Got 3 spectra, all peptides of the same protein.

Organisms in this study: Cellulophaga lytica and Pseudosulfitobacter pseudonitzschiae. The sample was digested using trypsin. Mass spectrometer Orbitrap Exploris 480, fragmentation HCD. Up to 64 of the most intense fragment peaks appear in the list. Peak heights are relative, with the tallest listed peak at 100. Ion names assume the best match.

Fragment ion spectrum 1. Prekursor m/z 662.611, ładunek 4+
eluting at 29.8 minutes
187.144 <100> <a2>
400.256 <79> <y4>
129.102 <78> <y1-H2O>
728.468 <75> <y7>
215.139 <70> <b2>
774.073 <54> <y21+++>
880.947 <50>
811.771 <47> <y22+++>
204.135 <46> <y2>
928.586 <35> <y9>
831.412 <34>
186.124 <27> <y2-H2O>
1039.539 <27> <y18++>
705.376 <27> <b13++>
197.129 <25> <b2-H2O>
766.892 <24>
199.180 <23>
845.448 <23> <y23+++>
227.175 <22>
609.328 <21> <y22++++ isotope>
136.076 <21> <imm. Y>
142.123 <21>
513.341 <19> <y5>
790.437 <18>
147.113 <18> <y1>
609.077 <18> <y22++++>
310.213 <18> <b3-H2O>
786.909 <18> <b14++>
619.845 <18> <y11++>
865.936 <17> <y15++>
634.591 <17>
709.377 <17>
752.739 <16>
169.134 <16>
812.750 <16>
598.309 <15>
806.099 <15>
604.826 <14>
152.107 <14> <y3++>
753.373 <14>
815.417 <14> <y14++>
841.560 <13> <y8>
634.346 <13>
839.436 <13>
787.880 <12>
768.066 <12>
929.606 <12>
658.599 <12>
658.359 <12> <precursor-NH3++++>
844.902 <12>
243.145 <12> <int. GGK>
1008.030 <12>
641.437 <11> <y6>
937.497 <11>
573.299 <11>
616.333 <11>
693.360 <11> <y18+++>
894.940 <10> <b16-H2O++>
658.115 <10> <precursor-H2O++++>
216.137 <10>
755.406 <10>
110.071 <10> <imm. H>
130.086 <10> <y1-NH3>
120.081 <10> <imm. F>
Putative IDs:
1. LTLGGKPLHTFEDYM(ox)SISKLPVGK | 99%

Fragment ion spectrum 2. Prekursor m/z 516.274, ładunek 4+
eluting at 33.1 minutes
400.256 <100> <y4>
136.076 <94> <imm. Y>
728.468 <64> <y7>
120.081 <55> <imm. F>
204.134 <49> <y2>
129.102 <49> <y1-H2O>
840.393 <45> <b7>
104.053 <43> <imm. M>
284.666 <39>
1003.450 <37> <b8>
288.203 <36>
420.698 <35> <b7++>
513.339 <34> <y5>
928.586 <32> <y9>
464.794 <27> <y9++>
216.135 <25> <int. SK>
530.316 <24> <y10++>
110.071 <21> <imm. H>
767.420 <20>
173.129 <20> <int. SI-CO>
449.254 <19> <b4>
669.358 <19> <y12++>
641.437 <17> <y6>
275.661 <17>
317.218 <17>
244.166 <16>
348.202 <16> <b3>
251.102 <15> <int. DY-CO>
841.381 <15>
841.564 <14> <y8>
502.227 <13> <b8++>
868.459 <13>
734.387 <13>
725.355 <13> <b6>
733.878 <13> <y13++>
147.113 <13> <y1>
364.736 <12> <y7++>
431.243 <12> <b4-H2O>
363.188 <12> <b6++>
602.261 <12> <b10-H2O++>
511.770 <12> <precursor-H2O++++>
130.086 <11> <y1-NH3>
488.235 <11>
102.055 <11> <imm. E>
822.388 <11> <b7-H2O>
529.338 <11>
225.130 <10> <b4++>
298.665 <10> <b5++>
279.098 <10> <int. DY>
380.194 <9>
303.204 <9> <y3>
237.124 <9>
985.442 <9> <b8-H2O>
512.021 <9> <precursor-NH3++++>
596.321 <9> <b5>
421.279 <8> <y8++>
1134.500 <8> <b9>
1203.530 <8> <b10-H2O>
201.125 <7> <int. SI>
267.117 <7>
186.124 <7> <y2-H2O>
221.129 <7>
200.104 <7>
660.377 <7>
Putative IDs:
1. PLHTFEDYMSISKLPVGK | 99%

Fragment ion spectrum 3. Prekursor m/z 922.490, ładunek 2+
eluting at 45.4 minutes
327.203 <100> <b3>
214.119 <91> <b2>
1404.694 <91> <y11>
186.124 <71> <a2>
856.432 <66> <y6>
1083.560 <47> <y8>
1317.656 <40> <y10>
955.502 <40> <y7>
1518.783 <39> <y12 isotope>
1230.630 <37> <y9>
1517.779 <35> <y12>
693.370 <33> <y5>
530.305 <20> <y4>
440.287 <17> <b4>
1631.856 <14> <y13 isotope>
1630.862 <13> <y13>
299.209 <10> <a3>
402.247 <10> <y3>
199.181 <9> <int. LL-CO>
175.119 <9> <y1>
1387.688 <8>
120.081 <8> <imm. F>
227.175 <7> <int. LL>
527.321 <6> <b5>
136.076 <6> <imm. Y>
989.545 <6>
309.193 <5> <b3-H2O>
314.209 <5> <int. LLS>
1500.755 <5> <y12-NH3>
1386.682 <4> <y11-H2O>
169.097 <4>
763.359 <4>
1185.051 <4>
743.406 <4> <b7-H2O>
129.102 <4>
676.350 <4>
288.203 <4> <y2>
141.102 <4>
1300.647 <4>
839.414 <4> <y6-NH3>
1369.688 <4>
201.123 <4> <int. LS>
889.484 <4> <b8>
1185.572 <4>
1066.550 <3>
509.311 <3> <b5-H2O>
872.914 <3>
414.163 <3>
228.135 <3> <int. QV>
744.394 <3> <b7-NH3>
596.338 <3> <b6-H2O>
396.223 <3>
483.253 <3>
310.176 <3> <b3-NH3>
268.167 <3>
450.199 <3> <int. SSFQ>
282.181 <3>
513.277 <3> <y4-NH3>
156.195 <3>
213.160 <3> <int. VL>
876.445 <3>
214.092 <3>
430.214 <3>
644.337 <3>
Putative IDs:
1. NVLLSSFQVYYQNLR | 99%

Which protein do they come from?
Ferritin Dps family protein (Celly_2509, F0RI45, Cellulophaga lytica).

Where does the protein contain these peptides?
NVLLSSFQVYYQNLR (21-35), LTLGGKPLHTFEDYMSISKLPVGK (72-95), PLHTFEDYMSISKLPVGK (78-95).

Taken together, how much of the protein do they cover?
Out of 157 residues, 39; that is 25%.